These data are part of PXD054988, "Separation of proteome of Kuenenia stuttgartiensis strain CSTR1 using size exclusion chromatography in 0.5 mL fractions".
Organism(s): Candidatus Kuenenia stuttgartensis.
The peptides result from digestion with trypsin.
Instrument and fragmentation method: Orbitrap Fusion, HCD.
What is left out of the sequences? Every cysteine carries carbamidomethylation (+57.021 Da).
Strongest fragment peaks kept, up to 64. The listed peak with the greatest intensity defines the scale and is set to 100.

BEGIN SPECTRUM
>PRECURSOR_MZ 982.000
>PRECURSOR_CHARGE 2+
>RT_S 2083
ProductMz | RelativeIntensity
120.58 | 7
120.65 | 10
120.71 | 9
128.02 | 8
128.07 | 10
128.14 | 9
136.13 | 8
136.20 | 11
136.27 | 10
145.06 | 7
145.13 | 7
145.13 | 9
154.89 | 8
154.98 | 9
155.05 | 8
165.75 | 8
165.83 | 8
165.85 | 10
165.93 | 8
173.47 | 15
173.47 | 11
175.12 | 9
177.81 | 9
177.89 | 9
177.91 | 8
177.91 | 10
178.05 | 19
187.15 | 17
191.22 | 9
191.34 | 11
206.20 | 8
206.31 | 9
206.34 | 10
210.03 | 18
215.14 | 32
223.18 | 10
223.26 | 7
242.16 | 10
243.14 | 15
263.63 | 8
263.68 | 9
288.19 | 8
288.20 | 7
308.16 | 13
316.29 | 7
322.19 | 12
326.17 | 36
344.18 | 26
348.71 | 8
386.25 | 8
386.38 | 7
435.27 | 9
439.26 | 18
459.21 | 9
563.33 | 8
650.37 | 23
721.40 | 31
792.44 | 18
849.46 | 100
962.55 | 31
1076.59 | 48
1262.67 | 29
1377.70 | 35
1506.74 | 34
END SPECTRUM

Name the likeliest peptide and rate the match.
#1 EITIEDWNLGAASQIFR - 99%

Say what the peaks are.
y8 (849.46), y10 (1076.59), b3-H2O (326.17), y12 (1377.70), y13 (1506.74), a2 (215.14), y9 (962.55), y6 (721.40), y11 (1262.67), b3 (344.18), y5 (650.37), y7 (792.44), b4-H2O (439.26), b2 (243.14), y2 (322.19), y3 (435.27), y1 (175.12), internal TIED (459.21), y4 (563.33)

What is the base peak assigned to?
Ion: y8. m/z: 849.46. Corresponds to the last 8 residues (GAASQIFR), charge 1+.

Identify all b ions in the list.
b2 and b3.

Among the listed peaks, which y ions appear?
y1, y2, y3, y4, y5, y6, y7, y8, y9, y10, y11, y12 and y13.

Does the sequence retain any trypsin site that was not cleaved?
Zero.